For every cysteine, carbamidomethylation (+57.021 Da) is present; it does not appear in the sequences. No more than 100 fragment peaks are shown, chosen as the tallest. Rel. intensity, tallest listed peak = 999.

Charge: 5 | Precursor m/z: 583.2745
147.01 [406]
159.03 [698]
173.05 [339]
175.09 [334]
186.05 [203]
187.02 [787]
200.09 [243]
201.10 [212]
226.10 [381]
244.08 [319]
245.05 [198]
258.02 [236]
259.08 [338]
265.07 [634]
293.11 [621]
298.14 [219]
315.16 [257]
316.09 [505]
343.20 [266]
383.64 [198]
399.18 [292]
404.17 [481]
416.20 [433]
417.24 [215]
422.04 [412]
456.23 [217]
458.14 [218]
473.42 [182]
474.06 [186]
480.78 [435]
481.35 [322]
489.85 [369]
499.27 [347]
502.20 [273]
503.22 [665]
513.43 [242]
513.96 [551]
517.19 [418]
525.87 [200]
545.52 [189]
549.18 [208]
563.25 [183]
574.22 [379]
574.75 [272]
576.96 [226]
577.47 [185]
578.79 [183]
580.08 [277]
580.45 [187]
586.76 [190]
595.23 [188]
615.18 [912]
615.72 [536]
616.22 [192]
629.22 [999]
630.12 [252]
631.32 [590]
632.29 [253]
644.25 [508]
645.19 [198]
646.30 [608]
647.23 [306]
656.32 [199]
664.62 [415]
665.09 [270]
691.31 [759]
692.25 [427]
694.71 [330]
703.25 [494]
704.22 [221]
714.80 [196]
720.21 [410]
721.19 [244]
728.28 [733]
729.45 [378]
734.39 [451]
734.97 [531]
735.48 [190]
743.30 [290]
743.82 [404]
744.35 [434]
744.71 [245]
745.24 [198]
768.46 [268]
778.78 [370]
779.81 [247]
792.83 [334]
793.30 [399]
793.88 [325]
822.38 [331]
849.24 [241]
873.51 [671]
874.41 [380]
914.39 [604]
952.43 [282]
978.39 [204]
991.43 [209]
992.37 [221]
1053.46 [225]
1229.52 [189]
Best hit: RCVTEGQGDRQPTVVGEEWVDDHSR
Estimated confidence: 0.99
Mods: only the fixed ones
Elemental formula: C119H186N40O44S
Calculated mass: 2911.3267 Da
Mass error: +3.2 ppm
Explained intensity: 27%
Cleavages seen: 16 of 24
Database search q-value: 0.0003
Precursor neutral mass: 2911.336 Da
What each peak is: 175.09 = y1, 399.18 = y3, 629.22 = y5, 728.28 = y6, 914.39 = y7, 586.76 = y9++, 1229.52 = y10, 714.80 = y12++, 416.20 = b3, 517.19 = b4, 259.08 = b4++, 646.30 = b5, 703.25 = b6, 502.20 = b9++, 580.45 = b10++, 644.25 = b11++, 743.82 = b13++, 793.30 = b14++, 159.03 = Imm-W, 630.12 = y5 M+1, 647.23 = b5 M+1, 704.22 = b6 M+1, 729.45 = y6 M+1

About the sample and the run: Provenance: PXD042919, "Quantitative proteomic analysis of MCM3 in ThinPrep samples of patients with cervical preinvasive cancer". Source species: Homo sapiens. ThinPrep cell pellet lysed in RapiGest, sonicated, reduced, alkylated and trypsin-digested; nanoLC on PepMap C18 with 30 min gradient; DDA top-speed HCD on Orbitrap Fusion or Fusion Lumos; Mascot search. Sample conditions: material: cervical cytology cells (ThinPrep liquid-based sample); method: Orbitrap Fusion Lumos, DDA. enzyme=trypsin. Low-resolution MS/MS; allow 0.5 m/z on fragment masses.